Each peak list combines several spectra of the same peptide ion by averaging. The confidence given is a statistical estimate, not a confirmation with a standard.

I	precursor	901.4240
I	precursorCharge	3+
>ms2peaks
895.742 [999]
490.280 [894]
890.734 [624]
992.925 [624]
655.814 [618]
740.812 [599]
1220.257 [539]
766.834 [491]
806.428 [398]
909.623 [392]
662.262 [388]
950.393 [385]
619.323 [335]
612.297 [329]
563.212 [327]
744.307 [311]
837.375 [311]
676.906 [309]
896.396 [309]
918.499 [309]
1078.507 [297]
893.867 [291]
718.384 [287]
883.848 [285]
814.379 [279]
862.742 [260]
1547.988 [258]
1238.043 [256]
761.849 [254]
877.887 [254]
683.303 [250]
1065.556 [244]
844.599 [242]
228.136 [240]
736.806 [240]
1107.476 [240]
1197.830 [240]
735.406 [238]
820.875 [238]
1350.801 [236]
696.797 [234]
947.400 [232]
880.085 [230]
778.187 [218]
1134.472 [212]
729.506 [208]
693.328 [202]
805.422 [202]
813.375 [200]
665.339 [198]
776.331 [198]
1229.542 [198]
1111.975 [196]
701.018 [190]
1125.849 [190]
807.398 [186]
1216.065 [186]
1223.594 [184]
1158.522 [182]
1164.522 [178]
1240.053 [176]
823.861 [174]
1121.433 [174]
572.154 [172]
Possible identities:
1. LNEGAAHGPTESNNSASM[+15.9949]LSVETIEK (prob. 0.99)
Chemical formula: C110H180N32O45S
Calculated mass: 2701.2501 Da
Backbone bonds with an ion: 13 of 25
Stretches of unproven order: L1-N2, E3-H7, G8-T10, A16-S17, T23-K26
Labelled peaks:
- b2, 228.14
- y4, 490.28
- y11++, 612.30
- y5, 619.32
- y12++, 655.81
- b7, 693.33
- b14++, 696.80
- y6, 718.38
- b16-H2O++, 766.83
- y7, 805.42
- y15++, 813.38
- y16++, 877.89
- prec-CH4SO+++, 880.09
- b18-H2O++, 883.85
- prec-NH3+++, 895.74
- y8, 918.50
- b20++, 992.93
- y9, 1065.56
- b12, 1164.52
- y11, 1223.59
- y24-NH3++, 1229.54
- y24++, 1238.04

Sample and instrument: Species of origin: Zea mays. Tandem mass spectra were obtained by CID.